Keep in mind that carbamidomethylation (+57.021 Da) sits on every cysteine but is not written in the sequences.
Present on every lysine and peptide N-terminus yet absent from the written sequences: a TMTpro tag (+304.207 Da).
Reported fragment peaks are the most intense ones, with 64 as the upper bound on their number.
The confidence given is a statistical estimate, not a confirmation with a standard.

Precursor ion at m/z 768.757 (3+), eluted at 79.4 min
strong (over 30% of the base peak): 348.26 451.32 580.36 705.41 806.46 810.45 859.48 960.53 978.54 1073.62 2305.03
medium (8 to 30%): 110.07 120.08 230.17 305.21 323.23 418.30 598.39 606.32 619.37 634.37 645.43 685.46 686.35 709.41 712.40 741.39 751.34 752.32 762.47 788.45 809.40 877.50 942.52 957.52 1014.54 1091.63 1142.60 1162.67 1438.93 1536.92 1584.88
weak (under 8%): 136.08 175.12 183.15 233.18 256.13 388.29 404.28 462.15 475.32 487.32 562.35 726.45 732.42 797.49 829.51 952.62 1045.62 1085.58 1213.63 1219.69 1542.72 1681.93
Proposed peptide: LSEATATLAGAGFTEEK (99%)
Formula: C89[13C]14H168N20[15N]4O34
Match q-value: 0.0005
Observed mass: 2303.249 Da
Order taken from the database: S2-E3
Identified fragments: 451.32 y1; 580.36 y2; 709.41 y3; 810.45 y4; 957.52 y5; 1014.54 y6; 1085.58 y7; 1142.60 y8; 1213.63 y9; 418.30 b1; 634.37 b3; 705.41 b4; 806.46 b5; 877.50 b6; 978.54 b7; 1091.63 b8; 1162.67 b9; 1219.69 b10; 562.35 y2-H2O; 741.39 y12-NH3 2+; 487.32 b2-H2O; 788.45 b5-H2O; 859.48 b6-H2O; 960.53 b7-H2O; 1073.62 b8-H2O; 120.08 imm F; 305.21 intact tag

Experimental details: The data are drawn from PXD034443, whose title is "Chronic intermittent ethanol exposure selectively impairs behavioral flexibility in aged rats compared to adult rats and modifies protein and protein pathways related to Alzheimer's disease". This one is from Rattus norvegicus. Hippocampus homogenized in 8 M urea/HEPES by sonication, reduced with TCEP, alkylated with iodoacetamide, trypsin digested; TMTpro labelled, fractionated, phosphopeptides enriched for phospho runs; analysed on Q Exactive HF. Recorded for this sample: material: hippocampus; time: aged (70 weeks old at start); tmt mix: ethanol gavage and water gavage rats; fraction: 3. Cleavage enzyme: trypsin. The experiment used Q Exactive HF as its mass spectrometer.